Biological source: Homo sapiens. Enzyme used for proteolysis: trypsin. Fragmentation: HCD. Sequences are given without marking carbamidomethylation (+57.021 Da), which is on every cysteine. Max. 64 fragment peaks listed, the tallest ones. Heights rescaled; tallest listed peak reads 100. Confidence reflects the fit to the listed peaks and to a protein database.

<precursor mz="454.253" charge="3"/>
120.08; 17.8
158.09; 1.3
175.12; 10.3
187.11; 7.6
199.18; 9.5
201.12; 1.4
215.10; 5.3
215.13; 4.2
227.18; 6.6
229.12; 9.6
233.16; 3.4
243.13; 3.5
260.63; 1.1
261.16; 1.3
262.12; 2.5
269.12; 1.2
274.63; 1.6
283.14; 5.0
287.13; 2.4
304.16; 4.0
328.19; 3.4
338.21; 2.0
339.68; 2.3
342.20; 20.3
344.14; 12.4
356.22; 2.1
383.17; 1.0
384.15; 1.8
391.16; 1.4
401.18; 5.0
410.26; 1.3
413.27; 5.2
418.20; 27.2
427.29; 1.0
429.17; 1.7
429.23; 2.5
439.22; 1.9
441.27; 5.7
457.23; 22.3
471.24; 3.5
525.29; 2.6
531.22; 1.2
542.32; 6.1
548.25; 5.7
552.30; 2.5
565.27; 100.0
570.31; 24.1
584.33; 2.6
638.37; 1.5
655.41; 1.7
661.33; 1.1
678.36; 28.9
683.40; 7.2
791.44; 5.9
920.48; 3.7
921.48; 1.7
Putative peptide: ILDVEIIFNER
Est. probability: 0.99
PTMs: none
Chemical formula: C62H101N15O19
Monoisotopic mass: 1359.7398 Da
Intensity explained: 93%
Cleavages seen: 9 of 10
Observed mass: 1359.737 Da
Residues whose order the peaks leave open: none
Peak identities: 175.12 y(1); 304.16 y(2); 418.20 y(3); 565.27 y(4); 283.14 y(4)^2; 678.36 y(5); 339.68 y(5)^2; 791.44 y(6); 920.48 y(7); 227.18 b(2); 342.20 b(3); 441.27 b(4); 570.31 b(5); 683.40 b(6); 158.09 y(1)-NH3; 287.13 y(2)-NH3; 401.18 y(3)-NH3; 548.25 y(4)-NH3; 274.63 y(4)-NH3^2; 661.33 y(5)-NH3; 552.30 b(5)-H2O; 199.18 a(2); 413.27 a(4); 542.32 a(5); 655.41 a(6); 187.11 DV-CO internal; 201.12 LD-CO internal; 215.10 DV internal; 229.12 LD internal; 233.16 IF-CO internal; 243.13 EI internal; 261.16 IF internal; 262.12 FN internal; 328.19 LDV internal; 338.21 EII-H2O internal; 344.14 DVE internal; 356.22 EII internal; 391.16 FNE internal; 457.23 LDVE internal; 120.08 F immonium